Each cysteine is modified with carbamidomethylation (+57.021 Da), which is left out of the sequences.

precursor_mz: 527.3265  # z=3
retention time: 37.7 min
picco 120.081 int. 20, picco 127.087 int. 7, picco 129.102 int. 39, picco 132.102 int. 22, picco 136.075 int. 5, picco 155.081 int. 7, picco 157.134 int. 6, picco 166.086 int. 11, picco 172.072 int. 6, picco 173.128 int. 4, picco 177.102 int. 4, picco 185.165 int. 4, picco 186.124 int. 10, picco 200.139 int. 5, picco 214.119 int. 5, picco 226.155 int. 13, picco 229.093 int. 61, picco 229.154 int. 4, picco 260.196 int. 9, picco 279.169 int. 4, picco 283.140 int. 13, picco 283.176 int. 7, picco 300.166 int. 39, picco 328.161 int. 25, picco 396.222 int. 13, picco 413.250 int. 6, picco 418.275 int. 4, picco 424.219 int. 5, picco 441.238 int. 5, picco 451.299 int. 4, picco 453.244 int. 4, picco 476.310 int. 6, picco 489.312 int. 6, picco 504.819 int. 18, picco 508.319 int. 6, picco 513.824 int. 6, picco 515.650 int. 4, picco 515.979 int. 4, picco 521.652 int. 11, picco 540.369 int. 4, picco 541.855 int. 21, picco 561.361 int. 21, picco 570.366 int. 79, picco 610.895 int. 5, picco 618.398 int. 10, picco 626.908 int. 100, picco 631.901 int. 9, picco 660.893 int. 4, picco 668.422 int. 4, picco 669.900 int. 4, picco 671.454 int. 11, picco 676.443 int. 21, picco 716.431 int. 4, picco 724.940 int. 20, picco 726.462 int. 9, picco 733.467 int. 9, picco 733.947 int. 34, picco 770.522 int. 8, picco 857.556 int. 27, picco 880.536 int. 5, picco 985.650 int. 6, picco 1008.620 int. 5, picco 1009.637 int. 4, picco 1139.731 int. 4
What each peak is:
626.91 y12++
570.37 y11++
229.09 b3
300.17 a4
857.56 y8
328.16 b4
132.10 y1
561.36 y11-H2O++
676.44 y13++
541.86 y10++
724.94 b15++
226.16 internal PK
521.65 prec-NH3+++
671.45 y6
186.12 internal NV-CO
618.40 y12-NH3++
733.47 y14++
260.20 y2
770.52 y7
127.09 internal GP-CO
155.08 internal GP
283.18 internal GPK
508.32 y15+++
489.31 y14+++
172.07 internal GN
985.65 y9
424.22 b5-NH3
214.12 internal NV
200.14 internal AK
716.43 b15-NH3++
451.30 y13+++
1139.73 y11
660.89 b14++
Assignment: GGNVLGPKSVARIAKL, probability 99%
Modified residues: none
Molecular formula: C70H126N22O19
Calculated mass: 1578.9570 Da
Precursor mass error: +0.4 ppm
Explained intensity: 69%
Bond coverage: 12 of 15
Protein match: Large ribosomal subunit protein eL8 (RPL7A, P62424)
Location: 238-253
Organism: Homo sapiens
Measured neutral mass: 1578.958 Da
Order not fixed by the main ion series: A11-A14

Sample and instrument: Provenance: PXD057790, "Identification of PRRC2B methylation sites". Organism(s): Homo sapiens. The sample: strain: HEK 293T; extract: chymotrypsin digest. Proteolysis was carried out with chymotrypsin. How were the spectra acquired? On Q Exactive, using HCD.